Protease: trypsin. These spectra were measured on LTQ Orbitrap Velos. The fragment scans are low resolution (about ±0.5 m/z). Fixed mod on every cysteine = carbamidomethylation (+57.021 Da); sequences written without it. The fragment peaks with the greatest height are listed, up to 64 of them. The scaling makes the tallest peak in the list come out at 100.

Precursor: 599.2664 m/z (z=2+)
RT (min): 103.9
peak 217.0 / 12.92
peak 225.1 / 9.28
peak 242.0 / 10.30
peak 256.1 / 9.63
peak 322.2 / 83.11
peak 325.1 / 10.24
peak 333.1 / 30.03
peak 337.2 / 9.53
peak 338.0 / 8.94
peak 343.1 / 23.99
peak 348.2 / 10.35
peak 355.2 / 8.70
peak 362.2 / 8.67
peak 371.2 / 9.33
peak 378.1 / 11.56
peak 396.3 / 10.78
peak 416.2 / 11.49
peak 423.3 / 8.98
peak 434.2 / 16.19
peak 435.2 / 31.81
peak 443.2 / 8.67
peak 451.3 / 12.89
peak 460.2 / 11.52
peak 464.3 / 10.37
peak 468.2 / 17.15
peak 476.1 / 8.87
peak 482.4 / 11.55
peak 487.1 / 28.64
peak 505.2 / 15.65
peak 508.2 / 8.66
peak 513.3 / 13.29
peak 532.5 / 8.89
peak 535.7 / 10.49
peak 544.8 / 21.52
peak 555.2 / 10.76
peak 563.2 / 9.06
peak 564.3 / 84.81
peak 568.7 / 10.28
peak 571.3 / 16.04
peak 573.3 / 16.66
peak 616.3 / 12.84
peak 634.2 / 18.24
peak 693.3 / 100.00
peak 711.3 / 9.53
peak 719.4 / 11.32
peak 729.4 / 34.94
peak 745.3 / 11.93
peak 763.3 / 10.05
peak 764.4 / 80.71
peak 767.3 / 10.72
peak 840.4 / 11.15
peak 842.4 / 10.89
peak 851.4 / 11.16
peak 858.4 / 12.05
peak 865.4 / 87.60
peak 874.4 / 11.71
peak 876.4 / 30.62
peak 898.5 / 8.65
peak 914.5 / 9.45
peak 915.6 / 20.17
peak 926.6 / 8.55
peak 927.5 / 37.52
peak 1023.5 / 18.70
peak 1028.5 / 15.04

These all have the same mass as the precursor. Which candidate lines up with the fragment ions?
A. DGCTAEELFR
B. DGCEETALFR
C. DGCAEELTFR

Final answer: A, DGCTAEELFR. Looking at matched b and y ions, we get 14 for A, 8 for B and 7 for C.

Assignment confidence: confident, 99%
Matched peaks: y2 (322.2); b3 (333.1); b4-H2O (416.2); b4 (434.2); y3 (435.2); b5-H2O (487.1); b5 (505.2); y8²⁺ (513.3); y4 (564.3); b6-H2O (616.3); b6 (634.2); y5 (693.3); b7 (763.3); y6 (764.4); b8-H2O (858.4); y7 (865.4); b8 (876.4); b9 (1023.5)